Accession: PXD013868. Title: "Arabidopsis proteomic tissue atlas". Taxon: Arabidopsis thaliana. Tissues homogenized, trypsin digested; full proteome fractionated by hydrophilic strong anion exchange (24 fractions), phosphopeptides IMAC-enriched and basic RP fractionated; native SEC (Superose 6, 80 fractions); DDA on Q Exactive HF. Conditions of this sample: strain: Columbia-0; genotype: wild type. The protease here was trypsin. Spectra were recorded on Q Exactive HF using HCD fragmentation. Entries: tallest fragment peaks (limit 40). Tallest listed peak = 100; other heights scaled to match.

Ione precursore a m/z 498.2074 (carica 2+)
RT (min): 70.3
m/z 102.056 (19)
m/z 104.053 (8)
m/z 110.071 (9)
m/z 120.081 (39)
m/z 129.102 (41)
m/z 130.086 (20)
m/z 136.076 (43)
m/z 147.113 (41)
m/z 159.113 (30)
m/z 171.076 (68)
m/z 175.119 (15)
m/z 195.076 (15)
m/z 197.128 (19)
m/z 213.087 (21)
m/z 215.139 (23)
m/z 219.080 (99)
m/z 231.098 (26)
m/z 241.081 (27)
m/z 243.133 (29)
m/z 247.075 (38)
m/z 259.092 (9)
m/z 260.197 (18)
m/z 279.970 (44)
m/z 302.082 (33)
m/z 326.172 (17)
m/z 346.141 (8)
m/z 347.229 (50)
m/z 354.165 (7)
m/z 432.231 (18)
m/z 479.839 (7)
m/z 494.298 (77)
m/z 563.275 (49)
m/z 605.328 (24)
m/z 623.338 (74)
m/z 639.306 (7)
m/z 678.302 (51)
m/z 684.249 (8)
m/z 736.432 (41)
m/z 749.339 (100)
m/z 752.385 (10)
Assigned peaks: y1 +R 175.12; y3 +WA 432.23; y4 +M 563.28; y5 +D 678.30; y6 +A 749.34; b2 +DM 247.08; a2 219.08; immonium M 104.05
Shortlist: {"DMADMWAR": "99%"}
Modified residues: none; Formula: C41H62N12O13S2; Mass error: +0.2 ppm; Bond coverage: 5 of 7; Precursor neutral mass: 994.400 Da; Residues the ladder does not order: D1-M2, W6-A7